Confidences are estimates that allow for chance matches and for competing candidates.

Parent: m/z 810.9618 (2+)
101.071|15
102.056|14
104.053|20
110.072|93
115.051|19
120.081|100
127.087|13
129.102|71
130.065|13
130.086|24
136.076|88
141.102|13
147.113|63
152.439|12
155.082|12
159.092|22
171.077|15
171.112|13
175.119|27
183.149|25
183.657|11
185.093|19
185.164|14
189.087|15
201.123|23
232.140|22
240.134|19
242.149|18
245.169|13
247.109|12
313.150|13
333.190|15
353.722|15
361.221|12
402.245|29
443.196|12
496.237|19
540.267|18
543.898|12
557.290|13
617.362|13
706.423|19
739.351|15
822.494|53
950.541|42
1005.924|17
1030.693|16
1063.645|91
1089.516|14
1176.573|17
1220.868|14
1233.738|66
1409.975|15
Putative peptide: TSAQGILQGLHLGLGR, confident, 99%
Molecular formula: C70H121N23O21 | Calculated mass: 1619.9107 Da | Error: -1.0 ppm | Protein match: Major facilitator superfamily domain-containing protein 6 (MFSD6, Q6ZSS7) | Position in protein: 568-583 | Protein's organism: Homo sapiens | Observed mass: 1619.909 Da | Residues whose order the peaks leave open: T1-S2, A3-Q4, G5-I6, G9-L12, G13-L14
Assignments:
175.12 y1+
232.14 y2+
402.25 y4+
822.49 y8+
950.54 y9+
1063.65 y10+
1233.74 y12+
189.09 b2+
171.08 b2-H2O+
101.07 Imm-Q
110.07 Imm-H

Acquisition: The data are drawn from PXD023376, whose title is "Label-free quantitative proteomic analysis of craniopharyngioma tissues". organism=Homo sapiens. Sample conditions: material: tumor tissue; clinical group: adamantinomatous craniopharyngioma. Enzymatic digestion was performed using trypsin. Spectra were acquired by HCD fragmentation; the instrument was Q Exactive Plus.